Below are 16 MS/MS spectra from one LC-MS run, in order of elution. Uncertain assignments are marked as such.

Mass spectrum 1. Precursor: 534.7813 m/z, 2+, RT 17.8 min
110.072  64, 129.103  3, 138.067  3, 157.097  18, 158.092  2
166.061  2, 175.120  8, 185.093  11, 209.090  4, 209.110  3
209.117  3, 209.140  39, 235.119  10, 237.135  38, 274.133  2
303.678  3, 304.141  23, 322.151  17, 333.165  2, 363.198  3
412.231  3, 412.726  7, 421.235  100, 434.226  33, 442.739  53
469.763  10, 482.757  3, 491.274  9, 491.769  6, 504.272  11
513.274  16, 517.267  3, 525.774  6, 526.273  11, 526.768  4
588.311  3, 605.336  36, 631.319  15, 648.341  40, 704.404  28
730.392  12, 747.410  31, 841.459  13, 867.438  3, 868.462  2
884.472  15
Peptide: SPHVNK(+43.01)TSR (confidence 0.85)
Intensity explained: 63%
Peak labels: 175.120 -> y1, 363.198 -> y3, 648.341 -> y5, 747.410 -> y6, 884.472 -> y7, 442.739 -> y7++, 185.093 -> b2, 322.151 -> b3, 158.092 -> y1-NH3, 517.267 -> y4-NH3, 631.319 -> y5-NH3, 730.392 -> y6-NH3, 867.438 -> y7-NH3, 434.226 -> y7-NH3++, 482.757 -> y8-NH3++, 304.141 -> b3-H2O, 157.097 -> a2, 525.774 -> parent-H2O++, 526.273 -> parent-NH3++, 209.140 -> int(HV-CO), 235.119 -> int(PH), 237.135 -> int(HV), 110.072 -> imm(H)

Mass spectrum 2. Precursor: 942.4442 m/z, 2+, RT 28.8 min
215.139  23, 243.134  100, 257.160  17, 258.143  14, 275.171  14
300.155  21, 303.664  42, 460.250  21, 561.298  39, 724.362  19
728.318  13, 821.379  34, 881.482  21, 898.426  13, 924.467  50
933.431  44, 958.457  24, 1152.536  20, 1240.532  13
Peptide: IEVSSESH(+57.02)SFYTGQQK (confidence 0.70)
Peak labels: 275.171 -> y2, 460.250 -> y4, 561.298 -> y5, 724.362 -> y6, 958.457 -> y8, 1152.536 -> y9, 728.318 -> y12++, 821.379 -> y14++, 243.134 -> b2, 257.160 -> y2-H2O, 258.143 -> y2-NH3, 215.139 -> a2, 933.431 -> parent-H2O++

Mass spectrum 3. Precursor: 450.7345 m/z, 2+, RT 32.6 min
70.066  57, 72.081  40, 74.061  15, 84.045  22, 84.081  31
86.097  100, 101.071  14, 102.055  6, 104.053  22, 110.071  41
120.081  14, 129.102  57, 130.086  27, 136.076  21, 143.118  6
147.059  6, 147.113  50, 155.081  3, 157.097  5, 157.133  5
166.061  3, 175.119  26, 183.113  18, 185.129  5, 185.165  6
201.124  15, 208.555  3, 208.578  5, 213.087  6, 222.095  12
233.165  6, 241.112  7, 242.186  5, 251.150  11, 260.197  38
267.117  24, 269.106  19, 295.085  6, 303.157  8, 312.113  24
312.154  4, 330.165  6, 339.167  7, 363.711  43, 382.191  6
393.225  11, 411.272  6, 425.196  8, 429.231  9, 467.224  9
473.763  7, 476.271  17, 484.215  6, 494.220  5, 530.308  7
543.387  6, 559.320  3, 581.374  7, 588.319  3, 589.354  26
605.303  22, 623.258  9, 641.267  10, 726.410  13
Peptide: (+43.01)-MHLSELK (confidence 0.85)
Intensity explained: 60%
Peak labels: 147.113 -> y1, 260.197 -> y2, 476.271 -> y4, 589.354 -> y5, 726.410 -> y6, 363.711 -> y6++, 312.113 -> b2, 425.196 -> b3, 641.267 -> b5, 129.102 -> y1-H2O, 130.086 -> y1-NH3, 242.186 -> y2-H2O, 494.220 -> b4-H2O, 623.258 -> b5-H2O, 147.059 -> a1, 183.113 -> int(LS-H2O), 201.124 -> int(LS), 251.150 -> int(HL), 312.154 -> int(LSE-H2O), 330.165 -> int(LSE), 467.224 -> int(HLSE), 84.045 -> imm(E-H2O), 84.081 -> imm(K-NH3), 86.097 -> imm(L/I), 102.055 -> imm(E), 104.053 -> imm(M), 110.071 -> imm(H)

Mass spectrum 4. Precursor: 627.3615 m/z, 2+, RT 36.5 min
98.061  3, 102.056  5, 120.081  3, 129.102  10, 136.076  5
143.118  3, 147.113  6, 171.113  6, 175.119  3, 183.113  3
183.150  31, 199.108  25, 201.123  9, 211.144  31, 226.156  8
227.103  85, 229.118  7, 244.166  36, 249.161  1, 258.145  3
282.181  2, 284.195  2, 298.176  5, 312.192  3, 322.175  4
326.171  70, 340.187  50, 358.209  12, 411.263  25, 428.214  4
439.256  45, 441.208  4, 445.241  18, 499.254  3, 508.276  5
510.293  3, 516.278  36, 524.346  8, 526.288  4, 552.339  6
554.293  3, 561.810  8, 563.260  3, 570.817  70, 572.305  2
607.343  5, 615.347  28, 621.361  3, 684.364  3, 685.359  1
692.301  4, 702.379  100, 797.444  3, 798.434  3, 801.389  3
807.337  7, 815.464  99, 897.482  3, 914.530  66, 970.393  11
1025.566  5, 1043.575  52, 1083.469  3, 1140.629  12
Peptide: LPEVLSVASNPK (confidence 0.99)
Intensity explained: 92%
Peak labels: 147.113 -> y1, 244.166 -> y2, 358.209 -> y3, 445.241 -> y4, 516.278 -> y5, 615.347 -> y6, 702.379 -> y7, 815.464 -> y8, 914.530 -> y9, 1043.575 -> y10, 1140.629 -> y11, 570.817 -> y11++, 211.144 -> b2, 340.187 -> b3, 439.256 -> b4, 552.339 -> b5, 129.102 -> y1-H2O, 226.156 -> y2-H2O, 428.214 -> y4-NH3, 499.254 -> y5-NH3, 684.364 -> y7-H2O, 685.359 -> y7-NH3, 798.434 -> y8-NH3, 1025.566 -> y10-H2O, 561.810 -> y11-H2O++, 322.175 -> b3-H2O, 621.361 -> b6-H2O, 183.150 -> a2, 312.192 -> a3, 411.263 -> a4, 524.346 -> a5, 143.118 -> int(VA-CO), 171.113 -> int(VA), 183.113 -> int(LS-H2O), 199.108 -> int(PE-CO), 201.123 -> int(LS), 227.103 -> int(PE), 229.118 -> int(EV), 258.145 -> int(SVA), 326.171 -> int(PEV), 526.288 -> int(PEVLS), 102.056 -> imm(E)

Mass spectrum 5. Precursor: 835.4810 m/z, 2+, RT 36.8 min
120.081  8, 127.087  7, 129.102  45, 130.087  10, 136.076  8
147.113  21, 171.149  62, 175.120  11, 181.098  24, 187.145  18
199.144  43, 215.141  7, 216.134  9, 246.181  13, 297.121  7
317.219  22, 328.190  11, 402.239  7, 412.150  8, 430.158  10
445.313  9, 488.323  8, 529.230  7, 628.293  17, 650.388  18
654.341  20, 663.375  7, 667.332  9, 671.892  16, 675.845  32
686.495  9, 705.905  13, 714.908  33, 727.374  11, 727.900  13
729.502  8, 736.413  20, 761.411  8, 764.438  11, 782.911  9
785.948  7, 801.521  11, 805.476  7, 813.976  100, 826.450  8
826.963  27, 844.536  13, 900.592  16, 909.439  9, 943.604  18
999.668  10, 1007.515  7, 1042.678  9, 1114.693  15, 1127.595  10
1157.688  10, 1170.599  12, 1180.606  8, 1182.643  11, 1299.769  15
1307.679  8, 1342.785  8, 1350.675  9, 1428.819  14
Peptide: VVEGQDVVDKIK(+57.02)GVK (confidence 0.70)
Peak labels: 147.113 -> y1, 246.181 -> y2, 488.323 -> y4, 729.502 -> y6, 844.536 -> y7, 943.604 -> y8, 1042.678 -> y9, 1157.688 -> y10, 1342.785 -> y12, 671.892 -> y12++, 736.413 -> y13++, 785.948 -> y14++, 199.144 -> b2, 328.190 -> b3, 628.293 -> b6, 727.374 -> b7, 826.450 -> b8, 1182.643 -> b11, 129.102 -> y1-H2O, 130.087 -> y1-NH3, 663.375 -> y12-NH3++, 727.900 -> y13-NH3++, 171.149 -> a2, 826.963 -> parent-NH3++, 430.158 -> int(EGQD)

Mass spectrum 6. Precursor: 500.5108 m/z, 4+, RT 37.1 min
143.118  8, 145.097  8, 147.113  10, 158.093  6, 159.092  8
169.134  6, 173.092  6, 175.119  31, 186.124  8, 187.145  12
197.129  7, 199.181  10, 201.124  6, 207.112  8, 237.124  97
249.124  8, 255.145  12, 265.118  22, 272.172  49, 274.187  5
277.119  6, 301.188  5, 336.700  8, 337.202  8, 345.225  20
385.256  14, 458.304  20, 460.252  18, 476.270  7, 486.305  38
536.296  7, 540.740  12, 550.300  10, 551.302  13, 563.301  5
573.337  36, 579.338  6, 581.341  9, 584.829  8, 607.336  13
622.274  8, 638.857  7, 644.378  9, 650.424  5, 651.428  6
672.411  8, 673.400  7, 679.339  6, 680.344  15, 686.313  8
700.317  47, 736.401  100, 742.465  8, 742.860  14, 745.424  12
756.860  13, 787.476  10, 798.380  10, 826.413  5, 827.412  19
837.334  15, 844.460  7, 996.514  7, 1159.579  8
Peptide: SFRDSEDSRYVGLTLPR with an M+1 precursor (confidence 0.99)
Intensity explained: 30%
Peak labels: 175.119 -> y1, 272.172 -> y2, 385.256 -> y3, 486.305 -> y4, 581.341 -> y10++, 638.857 -> y11++, 837.334 -> b7, 540.740 -> b9++, 622.274 -> b10++, 700.317 -> b12++, 756.860 -> b13++, 158.093 -> y1-NH3, 255.145 -> y2-NH3, 798.380 -> b14-H2O++, 207.112 -> a2

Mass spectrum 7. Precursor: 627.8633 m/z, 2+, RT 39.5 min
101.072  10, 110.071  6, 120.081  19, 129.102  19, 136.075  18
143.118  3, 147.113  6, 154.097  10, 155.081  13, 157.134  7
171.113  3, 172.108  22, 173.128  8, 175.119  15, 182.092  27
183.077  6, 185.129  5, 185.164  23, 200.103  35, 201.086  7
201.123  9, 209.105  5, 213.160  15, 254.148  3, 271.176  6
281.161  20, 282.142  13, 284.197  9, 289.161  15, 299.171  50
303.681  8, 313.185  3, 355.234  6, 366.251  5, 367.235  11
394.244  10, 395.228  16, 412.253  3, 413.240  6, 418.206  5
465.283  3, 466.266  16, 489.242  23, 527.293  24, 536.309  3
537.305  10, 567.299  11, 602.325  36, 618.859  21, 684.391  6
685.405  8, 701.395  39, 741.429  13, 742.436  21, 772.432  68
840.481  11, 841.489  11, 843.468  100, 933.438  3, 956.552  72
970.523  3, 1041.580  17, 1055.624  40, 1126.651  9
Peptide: QAVIAAVLAE(+57.02)GR (confidence 0.40)
Peak labels: 175.119 -> y1, 418.206 -> y3, 489.242 -> y4, 602.325 -> y5, 701.395 -> y6, 772.432 -> y7, 843.468 -> y8, 956.552 -> y9, 1055.624 -> y10, 1126.651 -> y11, 200.103 -> b2, 299.171 -> b3, 412.253 -> b4, 182.092 -> b2-H2O, 183.077 -> b2-NH3, 281.161 -> b3-H2O, 282.142 -> b3-NH3, 394.244 -> b4-H2O, 395.228 -> b4-NH3, 465.283 -> b5-H2O, 466.266 -> b5-NH3, 537.305 -> b6-NH3, 101.072 -> a1, 172.108 -> a2, 271.176 -> a3, 618.859 -> parent-H2O++, 143.118 -> int(AV-CO), 157.134 -> int(IA-CO), 171.113 -> int(AV), 185.129 -> int(IA), 185.164 -> int(VI-CO), 213.160 -> int(VI), 284.197 -> int(AVI), 355.234 -> int(AVIA)

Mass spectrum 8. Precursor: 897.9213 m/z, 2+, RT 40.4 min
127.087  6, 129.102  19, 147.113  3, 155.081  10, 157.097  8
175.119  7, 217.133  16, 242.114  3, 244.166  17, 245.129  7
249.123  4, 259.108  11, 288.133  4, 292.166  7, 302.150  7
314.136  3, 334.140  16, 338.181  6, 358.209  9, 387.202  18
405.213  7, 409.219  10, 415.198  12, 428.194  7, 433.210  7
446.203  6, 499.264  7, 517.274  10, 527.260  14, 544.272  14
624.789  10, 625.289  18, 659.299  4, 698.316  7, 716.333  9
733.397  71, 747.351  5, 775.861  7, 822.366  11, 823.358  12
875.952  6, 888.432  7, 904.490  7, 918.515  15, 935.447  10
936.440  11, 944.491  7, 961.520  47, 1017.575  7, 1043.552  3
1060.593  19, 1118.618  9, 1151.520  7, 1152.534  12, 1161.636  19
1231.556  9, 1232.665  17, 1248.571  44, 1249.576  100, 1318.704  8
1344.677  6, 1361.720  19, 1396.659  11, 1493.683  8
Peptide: VGSGPFPSELYDADNPK with an M+2 precursor (confidence 0.99)
Intensity explained: 37%
Peak labels: 147.113 -> y1, 244.166 -> y2, 358.209 -> y3, 544.272 -> y5, 659.299 -> y6, 822.366 -> y7, 935.447 -> y8, 1151.520 -> y10, 1248.571 -> y11, 624.789 -> y11++, 157.097 -> b2, 1249.576 -> b12, 527.260 -> b6-H2O, 1231.556 -> b12-H2O, 129.102 -> a2, 242.114 -> int(SGP), 302.150 -> int(GPF), 314.136 -> int(PSE), 625.289 -> y11++ iso1

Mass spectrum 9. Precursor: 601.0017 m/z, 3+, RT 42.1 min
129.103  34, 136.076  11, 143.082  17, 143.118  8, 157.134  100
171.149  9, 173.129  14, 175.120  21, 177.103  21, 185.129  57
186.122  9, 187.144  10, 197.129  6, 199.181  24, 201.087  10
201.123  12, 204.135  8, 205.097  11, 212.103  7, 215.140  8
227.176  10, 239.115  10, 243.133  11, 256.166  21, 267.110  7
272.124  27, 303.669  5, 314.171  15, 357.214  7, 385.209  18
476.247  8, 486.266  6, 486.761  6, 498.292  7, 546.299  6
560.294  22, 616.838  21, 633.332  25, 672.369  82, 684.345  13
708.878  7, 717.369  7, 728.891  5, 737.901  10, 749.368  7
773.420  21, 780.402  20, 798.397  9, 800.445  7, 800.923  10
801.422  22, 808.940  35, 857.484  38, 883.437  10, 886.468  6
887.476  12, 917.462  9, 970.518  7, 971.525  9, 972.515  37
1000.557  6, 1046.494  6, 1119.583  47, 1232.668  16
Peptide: ALAAEILFEGKP(+15.99)VAAER (confidence 0.10); else AIAAEILFEGKP(+15.99)VAAER (confidence 0.10); else AIAAELLFEGKP(+15.99)VAAER (confidence 0.10)
Mass alone cannot separate the I and L versions.
Peak labels (best match): 175.120 -> y1, 972.515 -> y9, 486.761 -> y9++, 1119.583 -> y10, 560.294 -> y10++, 1232.668 -> y11, 616.838 -> y11++, 737.901 -> y13++, 773.420 -> y14++, 808.940 -> y15++, 185.129 -> b2, 256.166 -> b3, 728.891 -> y13-H2O++, 157.134 -> a2, 143.082 -> int(AA), 199.181 -> int(IL-CO), 201.087 -> int(AE), 215.140 -> int(EI-CO), 227.176 -> int(IL), 243.133 -> int(EI), 272.124 -> int(AAE), 314.171 -> int(AEI), 385.209 -> int(LAAE)

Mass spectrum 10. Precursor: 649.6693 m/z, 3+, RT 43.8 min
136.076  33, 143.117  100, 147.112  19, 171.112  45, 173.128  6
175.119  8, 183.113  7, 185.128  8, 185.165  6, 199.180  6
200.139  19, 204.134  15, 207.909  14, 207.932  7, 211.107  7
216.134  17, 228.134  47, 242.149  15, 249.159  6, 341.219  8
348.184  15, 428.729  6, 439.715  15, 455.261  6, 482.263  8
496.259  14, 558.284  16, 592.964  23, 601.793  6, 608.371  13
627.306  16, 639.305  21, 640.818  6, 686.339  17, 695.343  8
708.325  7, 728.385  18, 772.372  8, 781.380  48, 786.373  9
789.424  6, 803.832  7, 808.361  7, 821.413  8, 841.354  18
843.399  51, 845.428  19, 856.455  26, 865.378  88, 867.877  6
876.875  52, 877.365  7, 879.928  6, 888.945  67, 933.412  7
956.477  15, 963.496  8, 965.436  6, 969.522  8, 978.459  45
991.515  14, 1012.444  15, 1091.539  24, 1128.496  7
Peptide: no reliable match

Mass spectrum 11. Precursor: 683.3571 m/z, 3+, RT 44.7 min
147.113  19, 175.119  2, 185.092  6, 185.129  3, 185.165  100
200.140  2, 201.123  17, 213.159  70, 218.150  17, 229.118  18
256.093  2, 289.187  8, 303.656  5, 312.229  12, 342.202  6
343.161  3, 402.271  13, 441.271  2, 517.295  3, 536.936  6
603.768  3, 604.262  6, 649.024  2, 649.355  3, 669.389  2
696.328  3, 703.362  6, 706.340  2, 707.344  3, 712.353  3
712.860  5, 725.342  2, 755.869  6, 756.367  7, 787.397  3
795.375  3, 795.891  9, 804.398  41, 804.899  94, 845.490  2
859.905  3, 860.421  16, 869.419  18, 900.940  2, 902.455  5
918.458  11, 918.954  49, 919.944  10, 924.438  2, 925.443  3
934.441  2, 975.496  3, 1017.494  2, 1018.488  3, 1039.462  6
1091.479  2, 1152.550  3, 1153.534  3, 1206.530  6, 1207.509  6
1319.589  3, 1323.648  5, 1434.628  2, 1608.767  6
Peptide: VIVEPSTGLLDAQADDLAAK + a sodium ion in place of a proton (+21.982 Da) (site open) (confidence 0.90)
Peak labels: 147.113 -> y1, 218.150 -> y2, 289.187 -> y3, 402.271 -> y4, 517.295 -> y5, 703.362 -> y7, 902.455 -> y9, 1039.462 -> y10, 1152.550 -> y11, 712.353 -> y14++, 755.869 -> y15++, 804.398 -> y16++, 918.458 -> y18++, 213.159 -> b2, 312.229 -> b3, 441.271 -> b4, 200.140 -> y2-H2O, 201.123 -> y2-NH3, 795.891 -> y16-NH3++, 859.905 -> y17-H2O++, 185.165 -> a2, 185.092 -> int(PS), 185.129 -> int(LA), 229.118 -> int(VE), 342.202 -> int(IVE), 343.161 -> int(PSTG), 712.860 -> y14++ iso1, 756.367 -> y15++ iso1

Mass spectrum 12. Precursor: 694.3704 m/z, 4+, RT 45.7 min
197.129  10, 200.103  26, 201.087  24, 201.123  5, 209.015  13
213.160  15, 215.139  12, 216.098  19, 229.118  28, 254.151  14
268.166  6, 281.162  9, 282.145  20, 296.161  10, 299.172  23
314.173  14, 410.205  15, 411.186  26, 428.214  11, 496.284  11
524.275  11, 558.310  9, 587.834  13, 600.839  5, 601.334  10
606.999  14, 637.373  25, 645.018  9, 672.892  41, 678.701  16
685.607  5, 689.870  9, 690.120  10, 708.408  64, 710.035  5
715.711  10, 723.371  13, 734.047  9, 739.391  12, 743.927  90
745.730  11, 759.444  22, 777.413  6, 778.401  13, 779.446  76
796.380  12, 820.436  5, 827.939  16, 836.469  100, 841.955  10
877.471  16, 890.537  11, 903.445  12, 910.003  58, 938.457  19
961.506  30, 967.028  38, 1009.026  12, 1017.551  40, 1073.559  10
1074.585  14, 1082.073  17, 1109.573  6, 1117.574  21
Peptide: QAVEIAETNFNAAAAVATKAASAAASR(+14.02)R (confidence 0.50); else QAVEIAETNFNAAAAVATK(+14.02)AASAAASRR (confidence 0.25)
Localization is not certain.
Peak labels (best match): 587.834 -> y12++, 637.373 -> y13++, 672.892 -> y14++, 708.408 -> y15++, 743.927 -> y16++, 496.284 -> y16+++, 779.446 -> y17++, 836.469 -> y18++, 910.003 -> y19++, 606.999 -> y19+++, 967.028 -> y20++, 645.018 -> y20+++, 1017.551 -> y21++, 678.701 -> y21+++, 1082.073 -> y22++, 1117.574 -> y23++, 200.103 -> b2, 299.172 -> b3, 428.214 -> b4, 1009.026 -> y21-NH3++, 1073.559 -> y22-NH3++, 281.162 -> b3-H2O, 282.145 -> b3-NH3, 410.205 -> b4-H2O, 411.186 -> b4-NH3, 524.275 -> b5-NH3, 723.371 -> b7-H2O, 938.457 -> b9-H2O, 689.870 -> parent-H2O++++, 690.120 -> parent-NH3++++, 201.087 -> int(AE), 201.123 -> int(VE-CO), 216.098 -> int(TN), 229.118 -> int(VE), 296.161 -> int(EIA-H2O), 314.173 -> int(EIA)

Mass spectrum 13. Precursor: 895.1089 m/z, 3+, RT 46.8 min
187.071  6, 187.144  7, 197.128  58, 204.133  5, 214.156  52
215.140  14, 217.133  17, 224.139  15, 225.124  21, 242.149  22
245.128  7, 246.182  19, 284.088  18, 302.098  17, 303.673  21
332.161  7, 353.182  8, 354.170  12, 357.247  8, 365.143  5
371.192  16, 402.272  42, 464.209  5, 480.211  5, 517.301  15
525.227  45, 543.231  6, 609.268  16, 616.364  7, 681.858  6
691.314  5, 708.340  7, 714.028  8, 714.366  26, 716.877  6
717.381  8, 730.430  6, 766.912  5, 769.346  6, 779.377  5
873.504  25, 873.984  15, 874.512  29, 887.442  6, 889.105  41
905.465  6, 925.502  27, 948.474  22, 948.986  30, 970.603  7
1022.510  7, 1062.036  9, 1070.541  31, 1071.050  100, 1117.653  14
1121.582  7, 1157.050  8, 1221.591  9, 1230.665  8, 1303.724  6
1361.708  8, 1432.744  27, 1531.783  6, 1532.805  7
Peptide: QLEGDPFSN(+0.98)YVAMNDKGSIVDGVVK (confidence 0.65); else QLEGDPFSNYVAMNDKGSIVDGVVK with an M+1 precursor (confidence 0.15)
The 1 Da shift has two readings: isotope or deamidation.
Peak labels (best match): 246.182 -> y2, 402.272 -> y4, 517.301 -> y5, 616.364 -> y6, 873.504 -> y9, 1230.665 -> y12, 1361.708 -> y13, 1432.744 -> y14, 716.877 -> y14++, 905.465 -> y17++, 948.986 -> y18++, 1022.510 -> y19++, 1071.050 -> y20++, 1157.050 -> y22++, 1221.591 -> y23++, 242.149 -> b2, 371.192 -> b3, 543.231 -> b5, 1062.036 -> y20-H2O++, 224.139 -> b2-H2O, 225.124 -> b2-NH3, 353.182 -> b3-H2O, 354.170 -> b3-NH3, 525.227 -> b5-H2O, 769.346 -> b7-H2O, 214.156 -> a2, 889.105 -> parent-H2O+++, 187.071 -> int(EG), 217.133 -> int(PF-CO), 245.128 -> int(PF), 284.088 -> int(EGD-H2O), 302.098 -> int(EGD), 332.161 -> int(PFS), 717.381 -> y14++ iso1

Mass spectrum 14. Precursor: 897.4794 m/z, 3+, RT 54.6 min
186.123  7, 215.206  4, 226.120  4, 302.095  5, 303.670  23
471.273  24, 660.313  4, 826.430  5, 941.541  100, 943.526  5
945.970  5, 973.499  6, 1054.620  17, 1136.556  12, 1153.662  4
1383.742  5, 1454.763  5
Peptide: unassigned

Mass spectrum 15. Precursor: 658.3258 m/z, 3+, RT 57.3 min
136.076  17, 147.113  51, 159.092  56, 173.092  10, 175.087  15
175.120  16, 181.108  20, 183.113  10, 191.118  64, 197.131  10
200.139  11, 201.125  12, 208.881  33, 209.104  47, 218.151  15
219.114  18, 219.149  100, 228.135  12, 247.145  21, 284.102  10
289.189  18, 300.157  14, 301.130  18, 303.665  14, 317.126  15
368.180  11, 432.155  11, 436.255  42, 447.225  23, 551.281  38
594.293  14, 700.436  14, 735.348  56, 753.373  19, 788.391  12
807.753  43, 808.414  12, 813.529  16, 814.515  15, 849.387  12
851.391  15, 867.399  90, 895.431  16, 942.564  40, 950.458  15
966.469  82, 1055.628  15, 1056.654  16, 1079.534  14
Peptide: FVEAFWNIVNW(+15.99)DFAAK (confidence 0.75)
Peak labels: 147.113 -> y1, 218.151 -> y2, 289.189 -> y3, 436.255 -> y4, 551.281 -> y5, 867.399 -> y7, 966.469 -> y8, 247.145 -> b2, 447.225 -> b4, 594.293 -> b5, 200.139 -> y2-H2O, 201.125 -> y2-NH3, 735.348 -> y6-H2O, 368.180 -> y6-H2O++, 849.387 -> y7-H2O, 219.149 -> a2, 191.118 -> int(AF-CO), 219.114 -> int(AF), 228.135 -> int(NI), 300.157 -> int(VEA), 301.130 -> int(WN), 317.126 -> int(NW(+15.99)), 432.155 -> int(NW(+15.99)D), 159.092 -> imm(W)

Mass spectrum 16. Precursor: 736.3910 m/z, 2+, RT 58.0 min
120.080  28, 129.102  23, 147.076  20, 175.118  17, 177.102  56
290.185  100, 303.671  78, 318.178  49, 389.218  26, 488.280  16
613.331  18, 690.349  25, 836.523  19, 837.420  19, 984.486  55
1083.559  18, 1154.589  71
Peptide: (+57.02)-FLAVFFPAAEFR (confidence 0.65)
Peak labels: 175.118 -> y1, 690.349 -> y6, 837.420 -> y7, 984.486 -> y8, 1083.559 -> y9, 1154.589 -> y10, 318.178 -> b2, 389.218 -> b3, 488.280 -> b4, 177.102 -> a1, 290.185 -> a2, 120.080 -> imm(F)

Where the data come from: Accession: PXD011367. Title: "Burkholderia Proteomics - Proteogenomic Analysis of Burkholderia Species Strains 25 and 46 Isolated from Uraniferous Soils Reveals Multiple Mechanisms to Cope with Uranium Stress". Source organism: Burkholderia sp. H5.7(2011). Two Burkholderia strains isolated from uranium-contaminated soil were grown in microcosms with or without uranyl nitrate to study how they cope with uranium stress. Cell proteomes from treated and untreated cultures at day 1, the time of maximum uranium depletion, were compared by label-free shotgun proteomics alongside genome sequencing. Recorded for this sample: strain: SRS-46; genome: SAMN08567954; material: cells; treatment: uranyl nitrate; dose: 1000 µM uranium; time: 1 day; medium: 4 M medium with 0.04% yeast extract. The proteins had been digested by trypsin. Mass spectrometer: Q Exactive.